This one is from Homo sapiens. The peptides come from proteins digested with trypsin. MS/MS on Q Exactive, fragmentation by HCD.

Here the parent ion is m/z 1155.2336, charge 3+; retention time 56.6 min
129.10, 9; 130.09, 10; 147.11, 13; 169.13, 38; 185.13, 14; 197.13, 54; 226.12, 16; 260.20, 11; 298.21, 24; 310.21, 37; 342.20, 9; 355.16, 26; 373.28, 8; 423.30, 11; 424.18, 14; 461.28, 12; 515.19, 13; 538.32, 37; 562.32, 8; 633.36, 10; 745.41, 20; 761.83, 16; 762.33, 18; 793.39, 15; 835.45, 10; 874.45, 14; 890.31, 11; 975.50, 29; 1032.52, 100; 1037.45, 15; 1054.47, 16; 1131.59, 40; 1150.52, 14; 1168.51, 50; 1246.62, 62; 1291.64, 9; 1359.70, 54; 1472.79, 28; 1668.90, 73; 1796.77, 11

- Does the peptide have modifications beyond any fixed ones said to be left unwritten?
  Yes, namely carbamidomethylation on C7, oxidation on M10 and carbamidomethylation on C15.

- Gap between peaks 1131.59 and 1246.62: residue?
  That is a gap of 115.03, so it matches aspartate (D) (residue mass 115.03).

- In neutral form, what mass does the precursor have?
  3462.679 Da [(m/z − 1.00728) × 3].

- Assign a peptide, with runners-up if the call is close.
  LALYTAC[Carbamidomethyl]GGM[Oxidation]NPQEC[Carbamidomethyl]LPVILDVGTENEELLK
Match probability: 99%

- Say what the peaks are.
  y1-H2O at 129.10, y1-NH3 at 130.09, y1 at 147.11, int. PV-CO at 169.13, b2 at 185.13, int. PV at 197.13, int. PQ at 226.12, y2 at 260.20, b3 at 298.21, int. LPV at 310.21, int. ILD at 342.20, int. PQE at 355.16, y3 at 373.28, int. LPVI at 423.30, b4 at 461.28, int. PQEC[Carbamidomethyl] at 515.19, int. PVILD at 538.32, b5 at 562.32, b6 at 633.36, y6 at 745.41, b7 at 793.39, y7 at 874.45, y8 at 975.50, y9 at 1032.52, b10 at 1054.47, y10 at 1131.59, b11 at 1168.51, y11 at 1246.62, y12 at 1359.70, y13 at 1472.79, y15 at 1668.90

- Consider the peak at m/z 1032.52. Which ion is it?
  m/z 1032.52, ion y9, the last 9 residues (GTENEELLK), charge 1+.

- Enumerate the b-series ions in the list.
  b2, b3, b4, b5, b6, b7, b10 and b11.

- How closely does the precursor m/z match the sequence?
  Error +2.0 ppm vs. calculated m/z 1155.2313.